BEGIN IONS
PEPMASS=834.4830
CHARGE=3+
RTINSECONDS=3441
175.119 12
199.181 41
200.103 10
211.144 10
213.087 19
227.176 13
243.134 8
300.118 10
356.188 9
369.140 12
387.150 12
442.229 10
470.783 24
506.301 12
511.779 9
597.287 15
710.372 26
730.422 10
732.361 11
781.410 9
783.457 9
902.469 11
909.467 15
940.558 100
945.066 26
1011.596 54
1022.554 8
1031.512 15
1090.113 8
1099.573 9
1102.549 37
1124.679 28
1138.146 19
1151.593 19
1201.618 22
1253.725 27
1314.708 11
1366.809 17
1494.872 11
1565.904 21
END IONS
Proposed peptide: LLPDSSPLIAQLEIAPLQEAVKR
Chance of being right: 99%
PTMs: none; Error: +0.3 ppm; Share of listed intensity explained: 72%; Backbone bonds with an ion: 12 of 22; Precursor neutral mass: 2500.427 Da
Interpreted peaks: {"y1 +R": 175.119, "y6": 730.422, "y8 +PL": 940.558, "y8^2": 470.783, "y9 +A": 1011.596, "y9^2": 506.301, "y10 +I": 1124.679, "y11 +E": 1253.725, "y12 +L": 1366.809, "y13 +Q": 1494.872, "y14 +A": 1565.904, "y14^2": 783.457, "y17^2 +PLI": 945.066, "y21^2": 1138.146, "b2 +LL": 227.176, "b7": 710.372, "a2": 199.181, "int AQ": 200.103, "int LP": 211.144, "int PD": 213.087, "int LE": 243.134, "int PDS": 300.118, "int PDSS": 387.150, "int AQLE": 442.229, "int PDSSPL": 597.287}

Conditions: The sample comes from Frankia alni ACN14a. Recorded for this sample: strain: ACN14a. The digestion used trypsin. The spectra were recorded on Q Exactive.